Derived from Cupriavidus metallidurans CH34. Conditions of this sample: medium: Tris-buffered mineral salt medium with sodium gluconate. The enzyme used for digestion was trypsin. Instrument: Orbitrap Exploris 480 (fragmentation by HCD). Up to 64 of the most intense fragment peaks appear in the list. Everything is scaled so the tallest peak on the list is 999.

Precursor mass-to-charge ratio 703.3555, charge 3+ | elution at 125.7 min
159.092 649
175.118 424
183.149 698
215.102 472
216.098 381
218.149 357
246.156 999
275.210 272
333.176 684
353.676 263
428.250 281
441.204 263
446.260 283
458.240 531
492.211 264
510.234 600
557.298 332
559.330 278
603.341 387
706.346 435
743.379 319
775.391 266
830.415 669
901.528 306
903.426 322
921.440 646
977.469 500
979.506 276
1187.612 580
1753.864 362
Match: DHGLSPVSQPLFSWVPDAR
Posterior probability: 99%
Error: -1.9 ppm
Explained intensity: 62%
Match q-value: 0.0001
Measured neutral mass: 2107.045 Da
Order not shown by the fragments: D1-S5, P6-V7, S8-Q9, P10-L11, P16-D17
Assigned peaks:
159.092,Imm-W
175.118,y1
216.098,int(SQ)
246.156,y2
353.676,b7++
441.204,y4-NH3
458.240,y4
492.211,b5-H2O
510.234,b5
557.298,y5
706.346,b7
743.379,y6
830.415,y7
903.426,b9-H2O
921.440,b9
977.469,y8
1187.612,y10